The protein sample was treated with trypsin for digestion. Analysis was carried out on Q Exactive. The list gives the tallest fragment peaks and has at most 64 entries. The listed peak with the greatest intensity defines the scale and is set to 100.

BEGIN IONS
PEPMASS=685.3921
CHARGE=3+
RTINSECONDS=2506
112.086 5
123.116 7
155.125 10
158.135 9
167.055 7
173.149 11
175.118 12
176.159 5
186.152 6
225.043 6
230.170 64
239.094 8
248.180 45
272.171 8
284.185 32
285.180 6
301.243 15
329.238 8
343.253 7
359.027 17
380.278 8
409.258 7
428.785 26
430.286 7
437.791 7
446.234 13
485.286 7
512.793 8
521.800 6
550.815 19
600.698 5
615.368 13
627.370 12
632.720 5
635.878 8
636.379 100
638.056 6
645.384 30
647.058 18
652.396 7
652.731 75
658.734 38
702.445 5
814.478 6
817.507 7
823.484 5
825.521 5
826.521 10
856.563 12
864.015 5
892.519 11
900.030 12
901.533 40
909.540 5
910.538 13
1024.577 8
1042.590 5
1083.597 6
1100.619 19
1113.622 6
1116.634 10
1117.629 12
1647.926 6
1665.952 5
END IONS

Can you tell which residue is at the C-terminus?
Arginine, symbol R.

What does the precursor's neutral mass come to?
In daltons, 2053.154, from (m/z − 1.00728) × 3.

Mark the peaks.
652.731 precursor-H3PO4(3+) | 230.170 cleaved tag | 428.785 b4-H3PO4(2+) | 550.815 y8(2+) | 1100.619 y8 | 301.243 a1 | 856.563 b4-H3PO4 | 175.118 y1 | 329.238 b1 | 272.171 y2 | 430.286 b2 | 409.258 y5(2+) | 817.507 y5 | 1083.597 y8-NH3 | 814.478 y11-H3PO4(2+) | 112.086 immonium R-NH3

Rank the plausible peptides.
(tmt)-VTK(tmt)S(ph)PGETSK(tmt)PR - almost certain

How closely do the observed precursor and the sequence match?
The calculated m/z comes out at 685.3920, for an error of +0.2 ppm.